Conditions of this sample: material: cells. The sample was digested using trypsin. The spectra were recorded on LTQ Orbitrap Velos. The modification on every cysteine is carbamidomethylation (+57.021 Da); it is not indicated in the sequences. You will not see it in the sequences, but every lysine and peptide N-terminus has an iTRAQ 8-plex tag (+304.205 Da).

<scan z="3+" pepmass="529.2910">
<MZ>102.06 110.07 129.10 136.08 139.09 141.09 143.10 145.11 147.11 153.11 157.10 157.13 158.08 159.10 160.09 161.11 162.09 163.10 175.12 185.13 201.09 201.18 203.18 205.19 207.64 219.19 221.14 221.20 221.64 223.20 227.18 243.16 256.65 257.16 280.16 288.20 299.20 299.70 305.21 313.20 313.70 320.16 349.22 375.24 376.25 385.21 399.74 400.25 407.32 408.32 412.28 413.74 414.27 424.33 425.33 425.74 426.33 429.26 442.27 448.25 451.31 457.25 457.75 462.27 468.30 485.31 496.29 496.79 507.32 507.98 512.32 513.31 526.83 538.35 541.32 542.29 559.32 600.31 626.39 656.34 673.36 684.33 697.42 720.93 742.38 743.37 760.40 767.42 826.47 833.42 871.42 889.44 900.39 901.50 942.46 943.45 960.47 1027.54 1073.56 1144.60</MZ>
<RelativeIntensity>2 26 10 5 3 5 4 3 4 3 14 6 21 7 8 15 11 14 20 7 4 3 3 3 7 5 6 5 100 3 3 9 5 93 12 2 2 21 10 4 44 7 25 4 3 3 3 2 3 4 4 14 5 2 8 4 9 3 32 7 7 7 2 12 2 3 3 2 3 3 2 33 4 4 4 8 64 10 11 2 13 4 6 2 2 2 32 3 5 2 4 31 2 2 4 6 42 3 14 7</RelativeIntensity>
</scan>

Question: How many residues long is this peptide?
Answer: 12 residues in total.

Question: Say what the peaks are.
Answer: y1 (175.12), y2 (288.20), y3 (375.24), y4 (462.27), y5 (559.32), y5++ (280.16), y6 (673.36), y7 (760.40), y8 (889.44), y9 (960.47), y10 (1073.56), y11 (1144.60), b1 (442.27), b1++ (221.64), b2 (513.31), b2++ (257.16), b3 (626.39), b3++ (313.70), b4 (697.42), b4++ (349.22), b5 (826.47), b5++ (413.74), b6++ (457.25), b7 (1027.54), y5-NH3 (542.29), y6-NH3 (656.34), y7-H2O (742.38), y7-NH3 (743.37), y8-H2O (871.42), y9-H2O (942.46), y9-NH3 (943.45), b6-H2O++ (448.25), a1 (414.27), a2 (485.31), AL-CO internal (157.13), AL internal (185.13), AQ(+0.98) internal (201.09), H immonium (110.07), cleaved tag (305.21)

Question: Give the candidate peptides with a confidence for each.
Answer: HALAQ(+0.98)SNPSSLR - high

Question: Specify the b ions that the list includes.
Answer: b1, b2, b3, b4, b5, b6 and b7.

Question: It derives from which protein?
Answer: Cell division cycle protein 48 (hCdc48, B5Y3R0), residues 451 to 462.

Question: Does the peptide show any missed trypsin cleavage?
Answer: No, none.

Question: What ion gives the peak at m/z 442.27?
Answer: The signal at m/z 442.27 is annotated b1: the first residue (H), charge 1+.